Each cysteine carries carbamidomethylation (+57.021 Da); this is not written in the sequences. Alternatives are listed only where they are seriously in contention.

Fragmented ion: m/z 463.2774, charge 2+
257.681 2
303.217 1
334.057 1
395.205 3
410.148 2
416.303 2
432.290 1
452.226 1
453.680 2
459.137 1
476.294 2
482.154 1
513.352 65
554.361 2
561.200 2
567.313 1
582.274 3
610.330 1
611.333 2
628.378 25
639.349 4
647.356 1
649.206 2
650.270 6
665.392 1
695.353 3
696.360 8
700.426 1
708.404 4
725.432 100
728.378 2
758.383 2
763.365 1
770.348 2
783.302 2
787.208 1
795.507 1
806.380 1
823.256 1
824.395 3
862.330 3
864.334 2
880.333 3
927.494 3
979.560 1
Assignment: SIPDPIKR - 99%
Mods: none; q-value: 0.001; Neutral mass: 924.540 Da; Stretches of unproven order: S1-I2, K7-R8
Matched peaks:
257.681 2 <n/a>
303.217 1 <y2>
334.057 1 <n/a>
395.205 3 <n/a>
410.148 2 <n/a>
416.303 2 <y3>
432.290 1 <n/a>
452.226 1 <n/a>
453.680 2 <n/a>
459.137 1 <n/a>
476.294 2 <n/a>
482.154 1 <n/a>
513.352 65 <y4>
554.361 2 <n/a>
561.200 2 <n/a>
567.313 1 <n/a>
582.274 3 <n/a>
610.330 1 <n/a>
611.333 2 <n/a>
628.378 25 <y5>
639.349 4 <n/a>
647.356 1 <n/a>
649.206 2 <n/a>
650.270 6 <n/a>
665.392 1 <n/a>
695.353 3 <n/a>
696.360 8 <n/a>
700.426 1 <n/a>
708.404 4 <y6-NH3>
725.432 100 <y6>
728.378 2 <n/a>
758.383 2 <n/a>
763.365 1 <n/a>
770.348 2 <n/a>
783.302 2 <n/a>
787.208 1 <n/a>
795.507 1 <n/a>
806.380 1 <n/a>
823.256 1 <n/a>
824.395 3 <n/a>
862.330 3 <n/a>
864.334 2 <n/a>
880.333 3 <n/a>
927.494 3 <n/a>
979.560 1 <n/a>

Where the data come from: Sampled organism(s): Phytophthora nicotianae. Experimental condition: material: zoospore flagella membrane fraction; time: zoospore stage; medium: V8 liquid medium, then 2% water agar for 7 days, zoospores released in water; extract: membrane-enriched (Mem-PER), SDS-PAGE gel band in-gel tryptic digest. Enzyme used for proteolysis: trypsin. Spectrometer: timsTOF Pro.